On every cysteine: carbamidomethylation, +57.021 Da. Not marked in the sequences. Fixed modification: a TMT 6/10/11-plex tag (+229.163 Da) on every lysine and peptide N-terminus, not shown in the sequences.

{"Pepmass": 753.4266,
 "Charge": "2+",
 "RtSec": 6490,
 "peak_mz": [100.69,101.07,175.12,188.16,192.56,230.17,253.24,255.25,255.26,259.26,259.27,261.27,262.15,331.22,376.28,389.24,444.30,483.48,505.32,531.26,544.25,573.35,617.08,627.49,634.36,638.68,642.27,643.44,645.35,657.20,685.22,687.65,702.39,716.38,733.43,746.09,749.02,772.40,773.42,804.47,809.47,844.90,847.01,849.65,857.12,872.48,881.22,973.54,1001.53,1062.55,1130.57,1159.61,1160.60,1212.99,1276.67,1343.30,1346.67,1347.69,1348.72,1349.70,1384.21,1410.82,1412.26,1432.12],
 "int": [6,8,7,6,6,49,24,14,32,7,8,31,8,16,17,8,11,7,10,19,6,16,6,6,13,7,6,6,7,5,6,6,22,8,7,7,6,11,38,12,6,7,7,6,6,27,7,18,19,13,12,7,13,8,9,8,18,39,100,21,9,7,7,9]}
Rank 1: not identified
Neutral mass: 1504.839 Da

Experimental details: Origin (species): Mytilus galloprovincialis. Gill proteins extracted in urea/thiourea/CHAPS, pooled (4 gills), acetone-precipitated, reduced, alkylated, trypsin-digested, TMT6plex-labelled, high-pH reversed-phase fractionated (8 fractions); nanoLC-MS/MS on an LTQ Orbitrap Elite. Experimental condition: run type: fraction series; material: gills; mixed conditions: control, solvent control (acetone) and TDCPP 10 µg/L at 7 and 28 days; extract: high pH reversed-phase peptide fraction; fraction: fraction 1. Proteins were subjected to digestion with trypsin. Acquisition was done on LTQ Orbitrap Elite.